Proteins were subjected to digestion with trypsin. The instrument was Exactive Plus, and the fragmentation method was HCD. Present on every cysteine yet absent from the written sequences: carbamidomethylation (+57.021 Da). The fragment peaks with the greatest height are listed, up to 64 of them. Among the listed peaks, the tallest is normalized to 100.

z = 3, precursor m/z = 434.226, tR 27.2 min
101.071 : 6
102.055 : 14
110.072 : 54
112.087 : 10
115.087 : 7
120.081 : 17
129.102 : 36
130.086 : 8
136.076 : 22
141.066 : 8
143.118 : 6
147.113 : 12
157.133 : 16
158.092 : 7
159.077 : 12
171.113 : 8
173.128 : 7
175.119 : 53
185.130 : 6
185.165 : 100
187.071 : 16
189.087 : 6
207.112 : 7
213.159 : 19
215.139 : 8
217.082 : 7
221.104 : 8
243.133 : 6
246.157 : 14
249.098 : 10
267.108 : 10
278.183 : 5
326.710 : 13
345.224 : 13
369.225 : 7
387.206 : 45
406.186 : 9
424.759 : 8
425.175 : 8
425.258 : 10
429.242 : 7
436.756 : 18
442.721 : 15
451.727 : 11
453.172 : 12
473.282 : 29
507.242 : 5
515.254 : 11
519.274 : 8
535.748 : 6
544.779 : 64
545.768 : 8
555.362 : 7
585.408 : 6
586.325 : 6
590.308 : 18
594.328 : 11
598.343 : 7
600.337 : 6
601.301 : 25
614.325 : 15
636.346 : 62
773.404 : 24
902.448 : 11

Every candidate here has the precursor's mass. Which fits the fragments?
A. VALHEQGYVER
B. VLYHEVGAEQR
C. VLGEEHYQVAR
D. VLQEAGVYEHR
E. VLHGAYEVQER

Choice C (VLGEEHYQVAR). Match counts for b and y ions: 3 for A, 3 for B, 11 for C, 3 for D and 3 for E.

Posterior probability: 99%
What each peak is: immonium Q at 101.071; immonium E at 102.055; immonium H at 110.072; immonium R-NH3 at 112.087; immonium Y at 136.076; LG-CO internal at 143.118; y1-NH3 at 158.092; GE-CO internal at 159.077; LG internal at 171.113; y1 at 175.119; a2 at 185.165; GE internal at 187.071; b2 at 213.159; y2 at 246.157; EH-H2O internal at 249.098; EH internal at 267.108; y3 at 345.224; y6(2+) at 387.206; y7-H2O(2+) at 442.721; y7(2+) at 451.727; GEEH internal at 453.172; y4 at 473.282; y8-H2O(2+) at 507.242; y10(2+) at 601.301; y5 at 636.346; y6 at 773.404; y7 at 902.448